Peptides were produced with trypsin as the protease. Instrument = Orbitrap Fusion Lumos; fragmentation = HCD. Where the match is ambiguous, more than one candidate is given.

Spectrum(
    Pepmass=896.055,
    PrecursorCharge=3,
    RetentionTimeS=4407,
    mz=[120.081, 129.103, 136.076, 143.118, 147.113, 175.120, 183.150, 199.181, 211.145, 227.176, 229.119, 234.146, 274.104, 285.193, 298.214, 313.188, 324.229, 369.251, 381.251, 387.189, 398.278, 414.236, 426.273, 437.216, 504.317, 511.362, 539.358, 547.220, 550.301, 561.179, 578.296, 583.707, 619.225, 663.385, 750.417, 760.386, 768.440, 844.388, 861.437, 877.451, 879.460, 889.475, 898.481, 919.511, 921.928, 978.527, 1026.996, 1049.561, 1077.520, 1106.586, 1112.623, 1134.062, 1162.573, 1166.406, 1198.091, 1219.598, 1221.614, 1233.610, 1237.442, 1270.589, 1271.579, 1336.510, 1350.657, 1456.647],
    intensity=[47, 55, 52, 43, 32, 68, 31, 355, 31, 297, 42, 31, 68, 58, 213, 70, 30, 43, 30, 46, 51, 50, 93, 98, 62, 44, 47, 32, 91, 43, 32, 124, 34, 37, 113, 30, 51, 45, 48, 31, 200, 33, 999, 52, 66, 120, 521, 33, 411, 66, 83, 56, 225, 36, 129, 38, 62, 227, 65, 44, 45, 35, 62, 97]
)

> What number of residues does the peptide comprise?
It has 25 residues.

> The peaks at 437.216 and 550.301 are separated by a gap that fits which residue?
The match is leucine or isoleucine (L/I): gap 113.085, residue mass 113.084.

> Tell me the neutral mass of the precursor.
Subtract 1.00728 from the m/z and multiply the result by 3: 2685.143 Da.

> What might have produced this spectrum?
SGEIC[Carbamidomethyl]GC[Carbamidomethyl]GC[Carbamidomethyl]NAAVEDGAVESLIFDR
Assignment confidence: 99%
Close rivals: -

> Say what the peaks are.
120.081 (Imm-F), 175.120 (y1), 274.104 (b3), 387.189 (b4), 437.216 (y3), 547.220 (b5), 550.301 (y4), 663.385 (y5), 750.417 (y6), 879.460 (y7), 978.527 (y8), 1049.561 (y9), 1106.586 (y10), 1166.406 (b11), 1221.614 (y11), 1237.442 (b12), 1336.510 (b13), 1350.657 (y12)